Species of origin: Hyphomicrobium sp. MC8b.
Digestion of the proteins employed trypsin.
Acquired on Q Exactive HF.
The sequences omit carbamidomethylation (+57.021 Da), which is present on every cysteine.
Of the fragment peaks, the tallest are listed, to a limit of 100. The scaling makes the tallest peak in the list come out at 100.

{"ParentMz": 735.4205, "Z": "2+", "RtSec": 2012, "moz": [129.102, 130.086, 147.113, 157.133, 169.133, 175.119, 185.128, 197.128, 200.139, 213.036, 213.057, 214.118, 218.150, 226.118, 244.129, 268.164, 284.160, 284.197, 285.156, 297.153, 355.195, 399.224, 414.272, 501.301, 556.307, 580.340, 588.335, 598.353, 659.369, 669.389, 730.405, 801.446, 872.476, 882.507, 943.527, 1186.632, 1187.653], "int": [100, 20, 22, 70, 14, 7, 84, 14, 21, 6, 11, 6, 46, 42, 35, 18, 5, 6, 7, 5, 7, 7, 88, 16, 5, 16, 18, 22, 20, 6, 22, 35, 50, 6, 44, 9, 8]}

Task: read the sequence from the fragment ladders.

Precursor: m/z 735.4205; charge: 2+; neutral mass: 1468.826 Da.

y ions: C-terminus first, starting mass water plus a proton (19.018):
y1 147.113: +128.095 = K
y2 218.150: +71.037 = A
y4 414.272: +196.122 = a gap (could be P + V, in either order)
y5 501.301: +87.029 = S
y6 588.335: +87.034 = S
y7 659.369: +71.034 = A
y8 730.405: +71.036 = A
y9 801.446: +71.041 = A
y10 872.476: +71.030 = A
y11 943.527: +71.051 = A
y13 1186.632: +243.105 = a gap (could be D + K, or D + Q, or E + N, or G + W, in either order)
MH+ exceeds the last y ion by 283.20, corresponding to a gap that this step does not resolve

Take a proton (1.007) as the start and read the b series from the N-terminus:
b2 185.128: +184.121 = a gap (could be A + L/I, in either order)
b3 284.197: +99.069 = V
b4 399.224: +115.027 = D
b6 598.353: +199.129 = a gap (could be A + K, in either order)
b7 669.389: +71.036 = A
b 882.507: +213.118 = a gap (could be G + R, or N + V, in either order)

Given the precursor mass, the b ion at 399.224 and the y ion at 943.527 break bonds that are 128.09 apart: K

Sequence with mass gaps: <184.121>VDKAAAAASS<196.122>AK.

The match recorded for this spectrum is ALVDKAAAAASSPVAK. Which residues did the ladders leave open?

AL accounts for the 184.121 gap (calc. 184.121).
PV accounts for the 196.122 gap (calc. 196.121).
Calculated mass 1468.825 Da; observed 1468.826 Da.

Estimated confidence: 0.99
Ion assignments: 129.102 -> y1-H2O | 130.086 -> y1-NH3 | 147.113 -> y1 | 157.133 -> a2 | 169.133 -> int PV-CO | 185.128 -> b2 | 197.128 -> int PV | 200.139 -> y2-H2O | 214.118 -> int AAA | 218.150 -> y2 | 244.129 -> int DK | 268.164 -> int PVA | 284.160 -> int SPV | 284.197 -> b3 | 285.156 -> int AAAA | 355.195 -> int SPVA | 399.224 -> b4 | 414.272 -> y4 | 501.301 -> y5 | 580.340 -> b6-H2O | 588.335 -> y6 | 598.353 -> b6 | 659.369 -> y7 | 669.389 -> b7 | 730.405 -> y8 | 801.446 -> y9 | 872.476 -> y10 | 882.507 -> b10 | 943.527 -> y11 | 1186.632 -> y13